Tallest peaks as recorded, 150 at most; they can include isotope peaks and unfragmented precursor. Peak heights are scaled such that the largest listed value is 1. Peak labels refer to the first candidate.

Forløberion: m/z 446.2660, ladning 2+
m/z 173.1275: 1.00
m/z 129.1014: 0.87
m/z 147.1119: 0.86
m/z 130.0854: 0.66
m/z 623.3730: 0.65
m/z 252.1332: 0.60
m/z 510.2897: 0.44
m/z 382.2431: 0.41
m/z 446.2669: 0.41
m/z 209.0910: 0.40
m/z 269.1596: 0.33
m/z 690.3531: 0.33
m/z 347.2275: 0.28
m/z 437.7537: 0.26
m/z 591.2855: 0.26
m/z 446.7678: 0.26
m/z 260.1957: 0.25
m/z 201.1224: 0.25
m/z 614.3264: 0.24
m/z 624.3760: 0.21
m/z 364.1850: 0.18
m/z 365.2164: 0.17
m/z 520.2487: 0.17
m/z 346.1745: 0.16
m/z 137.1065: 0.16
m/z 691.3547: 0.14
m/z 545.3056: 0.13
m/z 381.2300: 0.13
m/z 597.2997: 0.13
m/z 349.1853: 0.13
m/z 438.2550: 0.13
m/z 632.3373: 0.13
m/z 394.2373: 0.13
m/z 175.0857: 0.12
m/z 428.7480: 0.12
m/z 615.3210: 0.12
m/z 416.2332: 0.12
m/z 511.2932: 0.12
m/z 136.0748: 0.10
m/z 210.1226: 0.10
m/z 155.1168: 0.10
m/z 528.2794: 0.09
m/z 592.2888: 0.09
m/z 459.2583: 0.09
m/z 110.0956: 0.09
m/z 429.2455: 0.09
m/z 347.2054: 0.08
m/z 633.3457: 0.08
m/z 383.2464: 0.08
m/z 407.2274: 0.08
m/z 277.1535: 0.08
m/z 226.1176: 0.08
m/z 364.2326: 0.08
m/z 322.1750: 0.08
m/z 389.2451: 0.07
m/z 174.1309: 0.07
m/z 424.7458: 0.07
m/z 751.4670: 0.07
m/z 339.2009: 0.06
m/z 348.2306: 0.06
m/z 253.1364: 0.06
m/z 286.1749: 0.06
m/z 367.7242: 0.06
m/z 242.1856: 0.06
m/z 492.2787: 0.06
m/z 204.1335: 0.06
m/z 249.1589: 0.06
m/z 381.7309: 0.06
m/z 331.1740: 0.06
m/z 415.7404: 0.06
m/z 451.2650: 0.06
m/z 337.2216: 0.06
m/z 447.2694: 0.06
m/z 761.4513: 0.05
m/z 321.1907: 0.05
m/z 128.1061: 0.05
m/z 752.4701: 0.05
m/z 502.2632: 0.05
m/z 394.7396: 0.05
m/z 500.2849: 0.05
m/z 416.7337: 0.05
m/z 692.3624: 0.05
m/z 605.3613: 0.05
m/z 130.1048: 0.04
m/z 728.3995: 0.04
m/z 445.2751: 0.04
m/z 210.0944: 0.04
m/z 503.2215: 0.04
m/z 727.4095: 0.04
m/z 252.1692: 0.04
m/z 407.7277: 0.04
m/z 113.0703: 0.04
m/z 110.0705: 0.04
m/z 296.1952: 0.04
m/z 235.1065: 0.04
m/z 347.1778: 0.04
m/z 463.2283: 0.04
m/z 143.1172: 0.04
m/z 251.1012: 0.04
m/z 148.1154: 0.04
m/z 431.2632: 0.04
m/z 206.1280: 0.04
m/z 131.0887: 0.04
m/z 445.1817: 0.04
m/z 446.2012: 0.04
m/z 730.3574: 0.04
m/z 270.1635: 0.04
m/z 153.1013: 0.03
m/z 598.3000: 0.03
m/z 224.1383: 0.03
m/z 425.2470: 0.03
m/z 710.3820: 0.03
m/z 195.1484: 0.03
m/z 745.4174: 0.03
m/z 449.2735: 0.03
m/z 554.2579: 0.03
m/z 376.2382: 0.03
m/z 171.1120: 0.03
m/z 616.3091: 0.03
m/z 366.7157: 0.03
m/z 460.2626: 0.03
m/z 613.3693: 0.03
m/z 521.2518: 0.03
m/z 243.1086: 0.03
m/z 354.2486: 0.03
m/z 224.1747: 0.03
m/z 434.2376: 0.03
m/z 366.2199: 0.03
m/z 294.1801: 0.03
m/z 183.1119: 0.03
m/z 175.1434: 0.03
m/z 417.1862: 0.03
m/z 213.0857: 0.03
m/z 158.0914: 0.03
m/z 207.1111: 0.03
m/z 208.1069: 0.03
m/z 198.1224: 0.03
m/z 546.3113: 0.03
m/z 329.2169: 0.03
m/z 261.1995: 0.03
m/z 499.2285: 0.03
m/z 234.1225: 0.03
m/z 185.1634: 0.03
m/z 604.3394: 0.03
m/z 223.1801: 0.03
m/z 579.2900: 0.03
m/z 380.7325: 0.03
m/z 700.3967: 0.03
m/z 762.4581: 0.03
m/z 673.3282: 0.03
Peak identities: y1 147.11, y2 260.20, y3 347.23, y4 510.29, y5 623.37, y6 751.47, y6^2+ 376.24, b2 269.16, b3 382.24, b4 545.31, b5 632.34, b6 745.42, y1-H2O 129.10, y1-NH3 130.09, y2-H2O 242.19, y3-H2O 329.22, y4-H2O 492.28, y5-H2O 605.36, y6-NH3^2+ 367.72, b2-NH3 252.13, b3-H2O 364.23, b3-NH3 365.22, b4-NH3 528.28, b5-H2O 614.33, b6-H2O 727.41, b6-NH3 728.40, a1 113.07, a3 354.25, a5 604.34, parent-NH3^2+ 437.75, parent^2+ 446.27, int SL-CO 173.13, int SL-H2O 183.11, int SL 201.12, int LY-CO 249.16, int YS 251.10, int LY 277.15, int LYS-H2O 346.17, int LYS 364.19, imm. Y 136.07, y1-H2O isotope 130.10, y1-NH3 isotope 131.09, y1 isotope 148.12, int SL-CO isotope 174.13, b2-NH3 isotope 253.14, y2 isotope 261.20, b2 isotope 270.16, int LYS-H2O isotope 347.18, y3 isotope 348.23, b3-NH3 isotope 366.22, b3 isotope 383.25, parent-NH3^2+ isotope 438.26, parent^2+ isotope 446.77, parent^2+ 2nd isotope 447.27, y4 isotope 511.29, b4 isotope 546.31, y5 isotope 624.38, b5 isotope 633.35, y6 isotope 752.47
Putative IDs:
* (+26)-NKLYSLK: 85%
* anything else: 15%
Precursor error: -5.7 ppm
Intensity explained: 64%
Bond coverage: 6 of 6
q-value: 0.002
Protein: Large ribosomal subunit protein uL1 (rplA, A5FIJ0)
Protein positions: 18-24
Precursor neutral mass: 890.517 Da

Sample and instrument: The biological source of the sample is Flavobacterium johnsoniae UW101. Sample conditions: strain: UW101; material: soluble fraction; extract: SDS-PAGE gel bands, trypsin digest. Proteins were cut into peptides with trypsin. The mass spectrometer was Orbitrap Fusion Lumos.